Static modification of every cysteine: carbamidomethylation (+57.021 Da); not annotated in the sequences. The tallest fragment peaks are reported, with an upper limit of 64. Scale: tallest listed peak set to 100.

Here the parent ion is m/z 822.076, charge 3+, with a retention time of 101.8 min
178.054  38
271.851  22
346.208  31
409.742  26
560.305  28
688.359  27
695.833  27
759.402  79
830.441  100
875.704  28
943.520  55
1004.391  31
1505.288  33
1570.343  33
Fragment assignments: 346.208 (y3+ +AQK), 560.305 (y5+ +DV), 688.359 (y6+ +Q), 759.402 (y7+ +A), 830.441 (y8+ +A), 943.520 (y9+ +L), 695.833 (b13++)
Proposed peptide: VKADRDESSPYAAMLAAQDVAQK
Confidence in the match: probable, 90%
PTMs: none | Elemental formula: C104H170N30O37S | Explained intensity: 62% | Cleavages seen: 7 of 22 | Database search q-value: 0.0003 | From protein: Small ribosomal subunit protein uS11 (RPS14, P46295) | Taxon: Chlamydomonas reinhardtii | Precursor neutral mass: 2463.206 Da | Order not shown by the fragments: V1-A13, D19-V20, A21-K23

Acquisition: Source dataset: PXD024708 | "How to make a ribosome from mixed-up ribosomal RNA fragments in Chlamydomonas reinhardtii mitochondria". Taxonomy: Chlamydomonas reinhardtii. The peptides come from proteins digested with trypsin. The spectra were recorded on Q Exactive.